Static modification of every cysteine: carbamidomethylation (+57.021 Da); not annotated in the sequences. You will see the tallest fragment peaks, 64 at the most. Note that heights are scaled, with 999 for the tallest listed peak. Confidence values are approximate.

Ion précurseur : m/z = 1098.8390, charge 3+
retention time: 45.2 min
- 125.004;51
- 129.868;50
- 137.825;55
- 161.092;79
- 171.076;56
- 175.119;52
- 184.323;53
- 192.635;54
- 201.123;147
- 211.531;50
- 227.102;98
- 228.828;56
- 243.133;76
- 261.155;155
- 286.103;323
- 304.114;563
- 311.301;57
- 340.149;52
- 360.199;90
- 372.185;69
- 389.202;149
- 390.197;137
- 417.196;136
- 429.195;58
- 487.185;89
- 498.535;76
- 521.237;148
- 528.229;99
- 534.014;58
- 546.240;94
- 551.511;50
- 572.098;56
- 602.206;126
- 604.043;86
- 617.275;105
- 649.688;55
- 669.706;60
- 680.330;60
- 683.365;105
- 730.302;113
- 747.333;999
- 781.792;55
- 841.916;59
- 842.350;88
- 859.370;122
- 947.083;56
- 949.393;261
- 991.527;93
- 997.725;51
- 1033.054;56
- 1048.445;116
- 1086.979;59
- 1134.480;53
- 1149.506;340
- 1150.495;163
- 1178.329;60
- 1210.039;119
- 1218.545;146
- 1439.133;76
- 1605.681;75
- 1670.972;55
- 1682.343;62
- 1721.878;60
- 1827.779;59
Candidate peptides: {"TSDIEANQPLETNKENSSSVTVSDPEMENK via the M+1 peak": "very likely, 85%"}
PTMs: none
Chemical formula: C133H217N37O58S
Intensity explained: 63%
Bond coverage: 11 of 29
Protein's organism: Homo sapiens
Neutral mass: 3293.495 Da (M+1 peak)
Residues the ladder does not order: T1-D3, N7-Q8, P9-V20, T21-V22, S23-D24, P25-E26, N29-K30
Annotated peaks:
- 125.004;51 "?"
- 129.868;50 "?"
- 137.825;55 "?"
- 161.092;79 "a2"
- 171.076;56 "b2-H2O"
- 175.119;52 "?"
- 184.323;53 "?"
- 192.635;54 "?"
- 201.123;147 "internal VT"
- 211.531;50 "?"
- 227.102;98 "internal PE"
- 228.828;56 "?"
- 243.133;76 "internal IE"
- 261.155;155 "y2"
- 286.103;323 "b3-H2O"
- 304.114;563 "b3"
- 311.301;57 "?"
- 340.149;52 "?"
- 360.199;90 "?"
- 372.185;69 "y3-H2O"
- 389.202;149 "a4"
- 390.197;137 "y3"
- 417.196;136 "b4"
- 429.195;58 "internal DIEA"
- 487.185;89 "internal PEME"
- 498.535;76 "?"
- 521.237;148 "y4"
- 528.229;99 "b5-H2O"
- 534.014;58 "?"
- 546.240;94 "b5"
- 551.511;50 "?"
- 572.098;56 "?"
- 602.206;126 "?"
- 604.043;86 "?"
- 617.275;105 "b6"
- 649.688;55 "?"
- 669.706;60 "?"
- 680.330;60 "?"
- 683.365;105 "internal PLETNK"
- 730.302;113 "y6-NH3"
- 747.333;999 "y6"
- 781.792;55 "?"
- 841.916;59 "?"
- 842.350;88 "b8-NH3"
- 859.370;122 "b8"
- 947.083;56 "?"
- 949.393;261 "y8"
- 991.527;93 "?"
- 997.725;51 "?"
- 1033.054;56 "?"
- 1048.445;116 "?"
- 1086.979;59 "?"
- 1134.480;53 "?"
- 1149.506;340 "y10"
- 1150.495;163 "?"
- 1178.329;60 "?"
- 1210.039;119 "?"
- 1218.545;146 "?"
- 1439.133;76 "?"
- 1605.681;75 "?"
- 1670.972;55 "?"
- 1682.343;62 "?"
- 1721.878;60 "?"
- 1827.779;59 "?"

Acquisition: This one is from Homo sapiens. Sample conditions: clinical group: histologically normal; time: adult; material: prostate; extract: basic reversed-phase peptide fractionation; method: basic reversed-phase fractionation, LTQ Orbitrap Elite; fraction: 15. Enzymatic digestion was performed using trypsin. Fragmentation = HCD.